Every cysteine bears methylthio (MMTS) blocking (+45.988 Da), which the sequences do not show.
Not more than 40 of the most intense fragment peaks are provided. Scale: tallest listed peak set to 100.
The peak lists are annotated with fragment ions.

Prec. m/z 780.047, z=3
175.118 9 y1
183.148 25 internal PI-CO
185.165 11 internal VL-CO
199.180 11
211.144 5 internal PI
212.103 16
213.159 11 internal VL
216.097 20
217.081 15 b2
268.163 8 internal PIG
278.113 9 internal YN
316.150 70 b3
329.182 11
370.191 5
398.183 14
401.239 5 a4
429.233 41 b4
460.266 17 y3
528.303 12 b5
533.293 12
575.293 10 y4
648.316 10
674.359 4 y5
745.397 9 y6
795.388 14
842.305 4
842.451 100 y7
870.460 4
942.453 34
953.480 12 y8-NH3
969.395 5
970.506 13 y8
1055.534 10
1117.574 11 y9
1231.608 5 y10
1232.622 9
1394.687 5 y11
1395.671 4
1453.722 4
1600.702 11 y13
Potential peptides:
  TDVLVPIGCYNFQPAVDWVR | 99%
Intensity explained: 69%
Bonds covered: 15 of 19
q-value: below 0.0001
From protein: 1,3-beta-glucan synthase component FKS1 (FKS1, P38631)
Position in protein: 1337-1356
Species: Saccharomyces cerevisiae

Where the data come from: Species sampled: Saccharomyces cerevisiae. Conditions of this sample: material: whole cell lysate, affinity pulldown eluate; medium: YPD; time: mid-exponential phase. Protease used: trypsin. Acquisition was done on Q Exactive.